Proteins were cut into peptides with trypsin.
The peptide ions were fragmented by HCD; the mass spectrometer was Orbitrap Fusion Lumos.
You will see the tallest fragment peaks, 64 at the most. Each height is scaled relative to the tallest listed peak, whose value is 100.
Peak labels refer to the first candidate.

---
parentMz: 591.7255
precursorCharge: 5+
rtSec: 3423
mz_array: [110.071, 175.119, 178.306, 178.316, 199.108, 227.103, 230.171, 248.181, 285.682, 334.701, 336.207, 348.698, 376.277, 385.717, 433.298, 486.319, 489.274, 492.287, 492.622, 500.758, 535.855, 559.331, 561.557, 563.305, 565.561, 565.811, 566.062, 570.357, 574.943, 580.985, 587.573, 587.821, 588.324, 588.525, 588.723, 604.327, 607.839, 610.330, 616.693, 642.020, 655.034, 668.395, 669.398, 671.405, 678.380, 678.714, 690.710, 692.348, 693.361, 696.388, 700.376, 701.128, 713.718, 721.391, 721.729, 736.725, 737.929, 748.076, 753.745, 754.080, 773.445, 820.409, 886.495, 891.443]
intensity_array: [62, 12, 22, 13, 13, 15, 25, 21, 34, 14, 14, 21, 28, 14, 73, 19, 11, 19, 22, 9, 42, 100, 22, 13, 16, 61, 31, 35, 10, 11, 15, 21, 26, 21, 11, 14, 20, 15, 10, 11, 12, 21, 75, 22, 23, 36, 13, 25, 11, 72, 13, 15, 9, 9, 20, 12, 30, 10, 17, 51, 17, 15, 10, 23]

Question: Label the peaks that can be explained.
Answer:
376.277,y1 +K[+229.1629]
433.298,y2 +G
570.357,y3 +H
285.682,y3^2
671.405,y4 +T
336.207,y4^2
886.495,y6 +SQ
607.839,y9^2 +SLQ
678.380,y14^3
721.391,y15^3 +E
753.745,y16^3 +P
559.331,b3 +[+229.1629]-ITD
696.388,b4 +H
348.698,b4^2
489.274,b9^3
580.985,b11^3 +FQ
668.395,a4
588.324,precursor-NH3^5
110.071,imm H
230.171,tag ion
588.525,precursor-NH3^5 M+1
588.723,precursor-NH3^5 M+2
678.714,y14^3 M+1
721.729,y15^3 M+1

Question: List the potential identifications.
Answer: [+229.1629]-ITDHPEADK[+229.1629]FQSLQSQTHGK[+229.1629] (prob. 99%)

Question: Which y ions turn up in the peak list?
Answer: y1, y2, y3, y4, y6, y9, y14, y15 and y16.

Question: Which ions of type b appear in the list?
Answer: b3, b4, b9 and b11.

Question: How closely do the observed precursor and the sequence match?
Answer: m/z calculated: 591.7246. Resulting error: +1.5 ppm.

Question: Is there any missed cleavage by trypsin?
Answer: Missed sites: 1, after K9.